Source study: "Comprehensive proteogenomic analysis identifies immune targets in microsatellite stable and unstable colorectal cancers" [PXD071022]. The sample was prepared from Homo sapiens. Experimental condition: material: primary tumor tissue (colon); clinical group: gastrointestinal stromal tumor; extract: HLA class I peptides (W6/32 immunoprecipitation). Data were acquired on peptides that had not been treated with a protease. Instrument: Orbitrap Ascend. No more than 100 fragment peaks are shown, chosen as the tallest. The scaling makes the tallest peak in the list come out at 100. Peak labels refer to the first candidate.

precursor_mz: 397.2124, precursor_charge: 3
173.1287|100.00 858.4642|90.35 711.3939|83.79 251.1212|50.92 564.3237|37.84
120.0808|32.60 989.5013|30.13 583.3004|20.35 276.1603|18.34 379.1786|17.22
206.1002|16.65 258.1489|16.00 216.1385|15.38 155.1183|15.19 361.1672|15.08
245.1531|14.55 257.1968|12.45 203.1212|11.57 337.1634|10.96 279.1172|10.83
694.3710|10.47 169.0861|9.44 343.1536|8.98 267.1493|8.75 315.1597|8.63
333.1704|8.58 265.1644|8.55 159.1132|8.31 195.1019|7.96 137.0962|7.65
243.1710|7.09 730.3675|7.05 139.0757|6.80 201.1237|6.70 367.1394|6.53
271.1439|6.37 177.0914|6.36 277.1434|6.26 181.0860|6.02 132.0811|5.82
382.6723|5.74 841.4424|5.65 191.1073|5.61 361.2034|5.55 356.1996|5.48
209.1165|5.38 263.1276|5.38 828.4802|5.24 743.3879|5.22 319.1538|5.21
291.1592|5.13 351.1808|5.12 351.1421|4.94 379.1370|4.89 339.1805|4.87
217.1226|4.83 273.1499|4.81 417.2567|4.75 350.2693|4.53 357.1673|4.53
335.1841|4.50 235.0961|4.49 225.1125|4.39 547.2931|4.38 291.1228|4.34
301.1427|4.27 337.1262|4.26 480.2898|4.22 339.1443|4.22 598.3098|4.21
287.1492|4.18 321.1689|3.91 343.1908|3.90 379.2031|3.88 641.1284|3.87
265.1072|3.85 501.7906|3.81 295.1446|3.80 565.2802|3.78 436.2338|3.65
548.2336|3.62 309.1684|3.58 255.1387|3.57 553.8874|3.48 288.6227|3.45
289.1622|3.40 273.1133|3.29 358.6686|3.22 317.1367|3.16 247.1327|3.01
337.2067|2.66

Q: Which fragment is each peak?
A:
a_2 173.13
y_6 858.46
y_5 711.39
int(MF-CO) 251.12
y_4 564.32
imm F 120.08
y_7 989.50
int(MF) 279.12
y_5-NH3 694.37
int(FF-CO) 267.15
b_2 201.12
y_6-NH3 841.44
y_5²⁺ 356.20
y_3 417.26
y_4-NH3 547.29
int(FFFR) 598.31
int(FF) 295.14

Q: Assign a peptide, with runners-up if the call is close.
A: TVMFFFRNK
Confidence: very strong
Alternatives: none close

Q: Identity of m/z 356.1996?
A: m/z 356.1996, ion y_5²⁺, the last 5 residues (FFRNK), charge 2+.

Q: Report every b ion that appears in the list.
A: b2.

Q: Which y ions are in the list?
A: y3, y4, y5, y6 and y7.